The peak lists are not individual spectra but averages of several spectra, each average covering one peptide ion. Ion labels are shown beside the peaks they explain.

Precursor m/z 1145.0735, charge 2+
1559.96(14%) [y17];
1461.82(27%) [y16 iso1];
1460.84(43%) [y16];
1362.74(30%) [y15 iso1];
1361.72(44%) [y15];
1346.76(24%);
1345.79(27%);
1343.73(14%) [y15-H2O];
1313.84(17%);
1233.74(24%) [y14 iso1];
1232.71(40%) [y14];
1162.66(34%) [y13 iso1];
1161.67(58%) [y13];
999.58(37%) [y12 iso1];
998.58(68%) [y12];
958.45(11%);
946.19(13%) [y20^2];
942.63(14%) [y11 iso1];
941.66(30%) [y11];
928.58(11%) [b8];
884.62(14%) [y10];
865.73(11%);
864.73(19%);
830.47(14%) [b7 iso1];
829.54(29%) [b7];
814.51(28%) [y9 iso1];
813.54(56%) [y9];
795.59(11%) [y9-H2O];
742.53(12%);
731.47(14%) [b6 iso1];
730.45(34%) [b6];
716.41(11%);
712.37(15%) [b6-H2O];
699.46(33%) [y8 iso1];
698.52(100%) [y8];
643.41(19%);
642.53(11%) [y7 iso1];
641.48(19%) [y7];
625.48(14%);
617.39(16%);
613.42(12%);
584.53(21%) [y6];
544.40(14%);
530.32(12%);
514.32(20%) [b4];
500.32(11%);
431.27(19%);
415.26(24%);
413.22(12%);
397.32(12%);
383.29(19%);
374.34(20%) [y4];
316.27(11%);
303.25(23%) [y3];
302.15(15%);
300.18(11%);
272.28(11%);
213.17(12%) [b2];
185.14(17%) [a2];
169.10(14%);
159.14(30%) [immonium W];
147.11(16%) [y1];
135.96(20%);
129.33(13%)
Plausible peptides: {"VLWDSEVVEAYGGAN(deam)GGPLAGVK": "very high"}
PTMs: deamidation on N15
Elemental formula: C103H157N25O34
Calculated monoisotopic mass: 2288.1325 Da
Explained intensity: 72%
Bonds covered: 18 of 22

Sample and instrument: Derived from Zea mays. Tandem mass spectra were obtained by HCD. The fragment scans are low resolution (about ±0.5 m/z).